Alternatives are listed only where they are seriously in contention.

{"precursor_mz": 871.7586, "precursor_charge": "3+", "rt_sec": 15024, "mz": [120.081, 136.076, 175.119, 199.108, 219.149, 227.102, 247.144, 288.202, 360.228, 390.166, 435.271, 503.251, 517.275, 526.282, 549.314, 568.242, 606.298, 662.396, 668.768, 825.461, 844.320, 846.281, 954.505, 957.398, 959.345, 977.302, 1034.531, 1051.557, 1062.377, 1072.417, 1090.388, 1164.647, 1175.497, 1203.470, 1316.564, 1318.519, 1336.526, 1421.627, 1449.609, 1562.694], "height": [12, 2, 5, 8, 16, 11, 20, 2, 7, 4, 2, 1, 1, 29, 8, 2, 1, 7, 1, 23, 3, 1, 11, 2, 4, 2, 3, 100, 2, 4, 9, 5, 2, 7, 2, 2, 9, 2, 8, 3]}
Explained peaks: y1 = 175.119, y2 = 288.202, y3 = 435.271, y4 = 549.314, y5 = 662.396, y6 = 825.461, y7 = 954.505, y8 = 1051.557, y8^2 = 526.282, y9 = 1164.647, y8-NH3 = 1034.531, y8-H2O^2 = 517.275, int(PE-CO) = 199.108, int(VF-CO) = 219.149, int(PE) = 227.102, int(VF) = 247.144, int(VFI) = 360.228, int(PEY) = 390.166, int(IPEY) = 503.251, F immonium = 120.081, Y immonium = 136.076
Call: [Acetyl]-RVFIMDNC[Carbamidomethyl]EELIPEYLNFIR, probability 0.90
Monoisotopic mass: 2612.2767 Da
Share of listed intensity explained: 81%
Bonds covered: 9 of 19
Source protein: Heat shock protein HSP 90-alpha (HSP90AA1, P07900)
Protein's organism: Homo sapiens
Neutral mass: 2612.254 Da
Residues the ladder does not order: R1-L11

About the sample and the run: The sample comes from Homo sapiens. Sample conditions: strain: HCT116; material: cells; medium: SILAC RPMI 1640 with dialysed fetal bovine serum; method: triple SILAC, Q Exactive DDA Top12 proteome. Proteins were subjected to digestion with trypsin. MS/MS fragmentation: HCD.